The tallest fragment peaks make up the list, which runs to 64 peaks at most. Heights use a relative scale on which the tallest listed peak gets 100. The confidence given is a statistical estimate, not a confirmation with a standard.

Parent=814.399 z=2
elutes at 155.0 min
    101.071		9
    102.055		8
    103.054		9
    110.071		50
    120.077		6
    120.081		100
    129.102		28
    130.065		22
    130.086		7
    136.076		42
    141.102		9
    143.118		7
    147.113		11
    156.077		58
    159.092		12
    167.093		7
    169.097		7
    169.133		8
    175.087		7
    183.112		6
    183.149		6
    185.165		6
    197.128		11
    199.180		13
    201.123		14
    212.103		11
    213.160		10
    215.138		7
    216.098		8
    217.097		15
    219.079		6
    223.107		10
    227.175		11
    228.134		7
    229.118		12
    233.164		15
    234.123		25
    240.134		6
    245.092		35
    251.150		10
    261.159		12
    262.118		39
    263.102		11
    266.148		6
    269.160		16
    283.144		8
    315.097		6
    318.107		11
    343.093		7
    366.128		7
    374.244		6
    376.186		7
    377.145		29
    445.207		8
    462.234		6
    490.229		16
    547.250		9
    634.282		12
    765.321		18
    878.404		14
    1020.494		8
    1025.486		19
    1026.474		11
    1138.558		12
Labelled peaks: [(156.077, "y1+ +H"), (269.160, "y2+ +L"), (547.250, "y4+ +YD"), (634.282, "y5+ +S"), (765.321, "y6+ +M"), (878.404, "y7+ +L"), (1138.558, "y9+ +LF"), (262.118, "b2+ +NF"), (377.145, "b3+ +D"), (490.229, "b4+ +L"), (251.150, "y2-H2O+"), (245.092, "b2-NH3+"), (234.123, "a2+"), (462.234, "a4+"), (199.180, "internal LL-CO"), (201.123, "internal DL-CO"), (219.079, "internal MS"), (227.175, "internal LL"), (229.118, "internal DL"), (233.164, "internal LF-CO"), (261.159, "internal LF"), (263.102, "internal FD"), (366.128, "internal SYD"), (374.244, "internal LLF"), (376.186, "internal FDL"), (110.071, "imm. H"), (120.081, "imm. F"), (136.076, "imm. Y")]
Hits:
- NFDLLFLMSYDLH: 90%
Modified residues: none
Chemical formula: C77H110N16O21S
Theoretical neutral mass: 1626.7752 Da
Cleavages seen: 9 of 12
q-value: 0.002
Precursor neutral mass: 1626.783 Da
Order not shown by the fragments: N1-F2, L5-F6, Y10-D11

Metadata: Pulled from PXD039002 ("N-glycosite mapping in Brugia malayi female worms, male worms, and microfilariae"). Sample origin: Brugia malayi. Sample conditions: material: microfilariae; time: microfilariae; treatment: PNGase F deglycosylation in 18O water; extract: total tryptic peptides (no enrichment). The digestion used trypsin. Acquisition details: instrument Q Exactive, fragmentation HCD.